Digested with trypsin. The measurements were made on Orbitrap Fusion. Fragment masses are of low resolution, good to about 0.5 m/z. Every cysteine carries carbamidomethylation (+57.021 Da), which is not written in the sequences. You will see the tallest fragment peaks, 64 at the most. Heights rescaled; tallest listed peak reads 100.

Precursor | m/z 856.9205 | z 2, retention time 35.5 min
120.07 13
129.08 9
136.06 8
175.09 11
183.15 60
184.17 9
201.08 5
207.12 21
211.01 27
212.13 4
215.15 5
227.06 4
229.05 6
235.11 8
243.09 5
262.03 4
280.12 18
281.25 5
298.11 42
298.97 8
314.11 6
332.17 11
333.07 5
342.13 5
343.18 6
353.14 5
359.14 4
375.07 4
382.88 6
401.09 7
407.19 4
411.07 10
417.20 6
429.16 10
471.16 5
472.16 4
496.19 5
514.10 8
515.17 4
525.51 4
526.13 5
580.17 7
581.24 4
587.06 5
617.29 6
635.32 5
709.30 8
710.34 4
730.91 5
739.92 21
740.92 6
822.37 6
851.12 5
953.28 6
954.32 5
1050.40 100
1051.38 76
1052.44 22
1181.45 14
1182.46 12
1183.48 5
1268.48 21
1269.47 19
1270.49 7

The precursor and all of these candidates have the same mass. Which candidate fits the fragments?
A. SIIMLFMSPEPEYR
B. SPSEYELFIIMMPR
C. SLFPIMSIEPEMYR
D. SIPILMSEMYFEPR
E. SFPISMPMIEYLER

Option E, SFPISMPMIEYLER.

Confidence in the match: 99%
Fragment annotation: 175.09: y1+ +R, 580.17: y4+ +YLE, 709.30: y5+ +E, 822.37: y6+ +I, 1050.40: y8+ +PM, 1181.45: y9+ +M, 1268.48: y10+ +S, 739.92: y12++ +PI, 235.11: b2+ +SF, 332.17: b3+ +P, 314.11: b3-H2O+, 207.12: a2+, 635.32: a6+, 120.07: immonium F, 136.06: immonium Y, 710.34: y5+ isotope, 1051.38: y8+ isotope, 1182.46: y9+ isotope, 1269.47: y10+ isotope